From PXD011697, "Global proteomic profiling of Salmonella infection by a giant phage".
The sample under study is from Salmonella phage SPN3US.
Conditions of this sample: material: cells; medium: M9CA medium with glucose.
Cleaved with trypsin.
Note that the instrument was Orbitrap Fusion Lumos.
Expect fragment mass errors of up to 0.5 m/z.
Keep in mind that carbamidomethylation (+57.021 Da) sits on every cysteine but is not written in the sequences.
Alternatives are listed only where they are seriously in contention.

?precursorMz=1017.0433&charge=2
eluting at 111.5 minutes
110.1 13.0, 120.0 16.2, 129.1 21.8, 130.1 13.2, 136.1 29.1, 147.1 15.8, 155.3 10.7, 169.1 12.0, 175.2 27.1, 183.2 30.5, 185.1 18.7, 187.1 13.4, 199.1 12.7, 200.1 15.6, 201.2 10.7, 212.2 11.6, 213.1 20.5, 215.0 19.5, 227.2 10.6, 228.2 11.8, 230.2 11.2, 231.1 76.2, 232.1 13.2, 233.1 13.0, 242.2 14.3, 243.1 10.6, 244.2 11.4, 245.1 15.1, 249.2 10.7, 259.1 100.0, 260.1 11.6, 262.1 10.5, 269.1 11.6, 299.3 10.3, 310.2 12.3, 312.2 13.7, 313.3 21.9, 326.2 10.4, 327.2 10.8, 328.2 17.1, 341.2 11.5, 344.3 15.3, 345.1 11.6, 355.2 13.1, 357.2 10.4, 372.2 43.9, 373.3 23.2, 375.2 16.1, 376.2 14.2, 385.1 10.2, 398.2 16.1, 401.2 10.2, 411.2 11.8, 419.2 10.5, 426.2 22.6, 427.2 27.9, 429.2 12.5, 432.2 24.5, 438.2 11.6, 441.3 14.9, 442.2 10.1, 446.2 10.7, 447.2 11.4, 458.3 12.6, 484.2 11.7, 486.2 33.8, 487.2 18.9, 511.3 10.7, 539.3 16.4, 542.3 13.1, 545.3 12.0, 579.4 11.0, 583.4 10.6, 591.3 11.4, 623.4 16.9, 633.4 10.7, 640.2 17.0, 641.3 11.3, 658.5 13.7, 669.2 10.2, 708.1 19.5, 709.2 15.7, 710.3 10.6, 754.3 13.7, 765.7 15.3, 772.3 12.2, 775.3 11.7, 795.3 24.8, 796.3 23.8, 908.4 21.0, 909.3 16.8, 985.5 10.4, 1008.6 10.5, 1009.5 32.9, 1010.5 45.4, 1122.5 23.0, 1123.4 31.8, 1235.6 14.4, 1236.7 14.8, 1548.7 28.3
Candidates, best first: {"(+26)-TMLNPGSALLTLSYLGAER": "90%"}
Error: +2.8 ppm; Cleavages seen: 14 of 18; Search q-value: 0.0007; Measured neutral mass: 2032.072 Da; Residues the ladder does not order: T1-M2, S7-A8, S13-Y14, A17-E18
Peaks accounted for: 175.2 [y1 +R] | 375.2 [y3 +AE] | 432.2 [y4 +G] | 545.3 [y5 +L] | 795.3 [y7 +SY] | 908.4 [y8 +L] | 1009.5 [y9 +T] | 1122.5 [y10 +L] | 1235.6 [y11 +L] | 259.1 [b2 +(+26)-TM] | 372.2 [b3 +L] | 486.2 [b4 +N] | 583.4 [b5 +P] | 640.2 [b6 +G] | 357.2 [y3-H2O] | 231.1 [a2] | 458.3 [a4] | 136.1 [immonium Y]